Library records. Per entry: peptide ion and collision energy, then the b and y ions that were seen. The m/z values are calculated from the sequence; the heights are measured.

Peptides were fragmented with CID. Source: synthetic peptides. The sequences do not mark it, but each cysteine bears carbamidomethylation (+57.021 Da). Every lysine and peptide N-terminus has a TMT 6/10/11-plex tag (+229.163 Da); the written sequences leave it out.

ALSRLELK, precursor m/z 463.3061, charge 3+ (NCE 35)
188.64 4 y1(2+)
245.18 2 y2(2+)
301.21 9 b1
329.22 46 b4(2+)
376.28 85 y1
385.76 9 b5(2+)
414.29 22 b2
444.30 7 y5(2+)
450.28 78 b6(2+)
487.81 13 y6(2+)
489.36 100 y2
501.32 13 b3
506.82 15 b7(2+)
544.36 17 y7(2+)
618.40 41 y3
731.49 28 y4

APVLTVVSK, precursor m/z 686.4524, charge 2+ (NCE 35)
301.21 41 b1
376.28 11 y1
398.26 1 b2
463.31 32 y2
497.33 12 b3
536.35 5 y8(2+)
562.38 31 y3
610.41 19 b4
661.44 14 y4
711.46 10 b5
762.49 29 y5
810.53 14 b6
875.58 13 y6
909.60 15 b7
974.64 2 y7
996.63 6 b8
1071.70 100 y8

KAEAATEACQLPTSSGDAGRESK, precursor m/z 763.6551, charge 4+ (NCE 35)
329.74 1 b2(2+)
376.28 3 y1
394.26 6 b3(2+)
403.24 2 y5(2+)
429.78 8 b4(2+)
438.76 59 y6(2+)
463.31 8 y2
465.29 5 b5(2+)
474.25 4 y12(3+)
496.27 2 y7(2+)
515.82 7 b6(2+)
524.78 3 y8(2+)
568.30 4 y9(2+)
580.34 20 b7(2+)
587.43 5 b1
592.35 2 y3
607.97 3 y15(3+)
611.81 2 y10(2+)
615.86 15 b8(2+)
631.65 3 y16(3+)
658.47 3 b2
662.34 4 y11(2+)
674.66 3 y17(3+)
695.87 18 b9(2+)
708.35 2 y18(3+)
710.87 100 y12(2+)
732.03 52 y19(3+)
748.45 9 y4
755.70 8 y20(3+)
787.51 2 b3
805.47 2 y5
816.45 24 b11(2+)
820.76 1 b20(3+)
831.44 4 y14(2+)
858.54 2 b4
863.77 2 b21(3+)
876.51 9 y6
892.78 2 b22(3+)
911.45 11 y15(2+)
915.50 3 b13(2+)
929.58 4 b5
946.97 13 y16(2+)
959.01 4 b14(2+)
1002.53 3 b15(2+)
1011.49 5 y17(2+)
1030.63 3 b6
1062.02 5 y18(2+)
1088.55 37 b17(2+)
1097.53 5 y19(2+)
1133.05 2 y20(2+)
1159.67 4 b7
1197.57 1 y21(2+)
1230.71 5 b8
1233.09 1 y22(2+)
1390.74 2 b9
1420.72 2 y12
1518.80 1 b10
1631.88 4 b11

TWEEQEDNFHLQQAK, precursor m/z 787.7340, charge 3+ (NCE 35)
331.22 3 b1
376.28 28 y1
447.31 40 y2
477.29 34 y6(2+)
517.30 7 b2
550.82 8 y7(2+)
575.37 52 y3
607.85 26 y8(2+)
646.34 14 b3
665.36 13 y9(2+)
703.43 100 y4
729.88 3 y10(2+)
773.34 52 b10(2+)
775.38 15 b4
793.91 1 y11(2+)
816.51 80 y5
829.89 39 b11(2+)
858.43 7 y12(2+)
893.92 36 b12(2+)
903.44 14 b5
922.95 4 y13(2+)
953.57 19 y6
957.94 23 b13(2+)
993.46 11 b14(2+)
1015.99 13 y14(2+)
1032.48 14 b6
1100.64 3 y7
1147.51 39 b7
1214.68 1 y8
1261.55 16 b8
1408.62 47 b9
1545.68 3 b10
1658.76 1 b11

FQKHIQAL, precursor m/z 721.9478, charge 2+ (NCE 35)
377.24 4 b1
500.31 47 b4(2+)
505.30 4 b2
556.85 55 b5(2+)
581.34 4 y5
620.88 100 b6(2+)
656.40 64 b7(2+)
862.56 6 b3
938.60 6 y6
999.61 5 b4
1066.66 4 y7
1112.70 6 b5

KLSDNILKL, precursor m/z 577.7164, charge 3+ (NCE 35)
294.22 3 b1(2+)
350.76 3 b2(2+)
394.28 5 b3(2+)
451.79 100 b4(2+)
489.36 14 y2
508.81 23 b5(2+)
565.35 23 b6(2+)
587.43 2 b1
602.44 21 y3
621.89 15 b7(2+)
715.53 5 y4
787.54 39 b3
829.57 29 y5
902.57 2 b4
944.60 2 y6
1016.61 1 b5
1031.63 2 y7
1129.70 1 b6
1144.71 1 y8
1242.78 2 b7